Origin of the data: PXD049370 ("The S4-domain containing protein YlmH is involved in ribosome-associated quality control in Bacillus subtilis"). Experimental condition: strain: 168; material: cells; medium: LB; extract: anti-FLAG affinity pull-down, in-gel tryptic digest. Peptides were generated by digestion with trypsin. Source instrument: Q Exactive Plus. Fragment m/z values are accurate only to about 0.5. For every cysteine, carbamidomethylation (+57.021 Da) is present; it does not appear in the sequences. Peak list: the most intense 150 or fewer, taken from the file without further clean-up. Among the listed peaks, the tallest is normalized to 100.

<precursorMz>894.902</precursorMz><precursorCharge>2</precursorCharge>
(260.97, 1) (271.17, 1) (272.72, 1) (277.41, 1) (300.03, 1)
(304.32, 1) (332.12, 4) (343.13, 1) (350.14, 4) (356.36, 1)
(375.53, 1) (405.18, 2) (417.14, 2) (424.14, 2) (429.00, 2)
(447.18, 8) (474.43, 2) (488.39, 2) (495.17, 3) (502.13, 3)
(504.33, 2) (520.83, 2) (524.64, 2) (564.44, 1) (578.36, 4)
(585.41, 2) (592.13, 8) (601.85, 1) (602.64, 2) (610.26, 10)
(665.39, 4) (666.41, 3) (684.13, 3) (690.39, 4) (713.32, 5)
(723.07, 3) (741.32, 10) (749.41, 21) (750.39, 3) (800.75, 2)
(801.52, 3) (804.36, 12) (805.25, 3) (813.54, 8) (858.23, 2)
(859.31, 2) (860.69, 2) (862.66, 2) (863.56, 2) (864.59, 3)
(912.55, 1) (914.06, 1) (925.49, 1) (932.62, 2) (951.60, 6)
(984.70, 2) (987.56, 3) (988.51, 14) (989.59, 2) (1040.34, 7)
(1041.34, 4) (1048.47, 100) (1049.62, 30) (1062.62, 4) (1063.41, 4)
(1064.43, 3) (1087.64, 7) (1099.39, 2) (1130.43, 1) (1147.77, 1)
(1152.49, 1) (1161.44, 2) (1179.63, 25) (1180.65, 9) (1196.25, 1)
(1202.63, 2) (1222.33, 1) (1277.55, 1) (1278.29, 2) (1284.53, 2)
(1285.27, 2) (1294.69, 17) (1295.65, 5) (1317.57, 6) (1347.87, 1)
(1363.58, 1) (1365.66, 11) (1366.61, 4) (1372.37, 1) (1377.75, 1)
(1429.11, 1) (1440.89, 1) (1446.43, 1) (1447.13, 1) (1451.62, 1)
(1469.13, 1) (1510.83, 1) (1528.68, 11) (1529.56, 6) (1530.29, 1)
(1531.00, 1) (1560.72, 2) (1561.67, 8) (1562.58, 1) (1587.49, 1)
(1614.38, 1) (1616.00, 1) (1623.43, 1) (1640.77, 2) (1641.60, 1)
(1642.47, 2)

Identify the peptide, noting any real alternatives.
YPYADMPSDFNALER (confidence 0.99)

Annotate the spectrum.
417.14 y3 +LER | 749.41 y6 +FNA | 864.59 y7 +D | 951.60 y8 +S | 1048.47 y9 +P | 1179.63 y10 +M | 1294.69 y11 +D | 1365.66 y12 +A | 1528.68 y13 +Y | 813.54 y14++ +P | 495.17 b4 | 610.26 b5 +D | 741.32 b6 +M | 1040.34 b9 +PSD | 804.36 y14-H2O++ | 592.13 b5-H2O | 713.32 a6 | 750.39 y6 M+1 | 1041.34 b9 M+1 | 1049.62 y9 M+1 | 1180.65 y10 M+1 | 1295.65 y11 M+1 | 1366.61 y12 M+1 | 1529.56 y13 M+1